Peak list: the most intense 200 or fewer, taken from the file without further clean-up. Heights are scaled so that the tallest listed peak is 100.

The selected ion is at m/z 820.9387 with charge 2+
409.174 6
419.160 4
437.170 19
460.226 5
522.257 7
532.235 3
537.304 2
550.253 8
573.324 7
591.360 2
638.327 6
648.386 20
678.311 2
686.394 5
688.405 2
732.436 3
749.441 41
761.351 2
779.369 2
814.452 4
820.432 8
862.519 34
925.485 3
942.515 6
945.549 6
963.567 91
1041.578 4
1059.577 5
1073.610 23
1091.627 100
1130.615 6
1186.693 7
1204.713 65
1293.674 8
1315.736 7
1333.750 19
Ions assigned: 591.360 -> y4, 648.386 -> y5, 749.441 -> y6, 862.519 -> y7, 963.567 -> y8, 1091.627 -> y9, 1204.713 -> y10, 1333.750 -> y11, 437.170 -> b4, 550.253 -> b5, 678.311 -> b6, 779.369 -> b7, 945.549 -> y8-H2O, 1073.610 -> y9-H2O, 1186.693 -> y10-H2O, 1315.736 -> y11-H2O, 419.160 -> b4-H2O, 761.351 -> b7-H2O, 409.174 -> a4, 522.257 -> a5
Putative IDs:
1. SGYELQTLTGW(kyn)LLR 0.85
Monoisotopic mass: 1639.8570 Da
Precursor error: +3.6 ppm
Matched intensity: 86%
Cleavages seen: 8 of 13
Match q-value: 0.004
Residues whose order the peaks leave open: S1-Y3, W11-R14

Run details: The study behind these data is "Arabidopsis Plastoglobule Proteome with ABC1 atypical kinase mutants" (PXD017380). Sample organism: Arabidopsis thaliana. Recorded for this sample: strain: Col-0; time: 2.5 weeks growth; medium: soil, 16 hour photoperiod. Protease: trypsin. Tandem mass spectra were obtained on Q Exactive.